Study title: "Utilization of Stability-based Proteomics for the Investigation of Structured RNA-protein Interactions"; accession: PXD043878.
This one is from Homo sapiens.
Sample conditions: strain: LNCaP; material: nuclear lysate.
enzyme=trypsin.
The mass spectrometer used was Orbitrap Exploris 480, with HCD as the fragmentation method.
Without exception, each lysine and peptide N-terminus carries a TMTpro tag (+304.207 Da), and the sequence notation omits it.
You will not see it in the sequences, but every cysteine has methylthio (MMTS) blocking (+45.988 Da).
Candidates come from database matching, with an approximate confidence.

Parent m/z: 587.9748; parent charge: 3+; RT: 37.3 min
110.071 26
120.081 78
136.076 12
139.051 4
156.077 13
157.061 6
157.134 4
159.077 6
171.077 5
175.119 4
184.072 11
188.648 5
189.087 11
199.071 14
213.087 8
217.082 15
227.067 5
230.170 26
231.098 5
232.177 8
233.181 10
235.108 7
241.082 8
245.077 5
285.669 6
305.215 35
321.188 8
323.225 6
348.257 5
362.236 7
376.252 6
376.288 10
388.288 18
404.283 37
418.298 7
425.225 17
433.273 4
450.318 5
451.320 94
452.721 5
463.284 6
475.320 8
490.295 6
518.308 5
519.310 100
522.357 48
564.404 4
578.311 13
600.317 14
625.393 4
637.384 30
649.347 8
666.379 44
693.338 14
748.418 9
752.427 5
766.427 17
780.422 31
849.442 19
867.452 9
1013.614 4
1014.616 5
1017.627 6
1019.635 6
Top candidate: VDFNSEEDAK
Confidence in the match: 99%
Modifications: only the fixed ones
Elemental formula: C64[13C]14H122N14[15N]4O27
Theoretical neutral mass: 1760.9078 Da
Cleavages seen: 9 of 9
Protein match: Nucleolin (NCL, P19338)
Protein positions: 615-624
Protein's organism: Homo sapiens
Residues the ladder does not order: none
Marked peaks: {"imm(F)": 120.081, "internal-SE-CO": 189.087, "internal-SE-H2O": 199.071, "internal-SE": 217.082, "internal-ED-H2O": 227.067, "internal-ED": 245.077, "tag ion": 305.215, "a1": 376.288, "b1": 404.283, "y1": 451.320, "b2": 519.310, "y2": 522.357, "y3": 637.384, "b3": 666.379, "y4-H2O": 748.418, "a4": 752.427, "y4": 766.427, "b4": 780.422, "b5-H2O": 849.442, "b5": 867.452}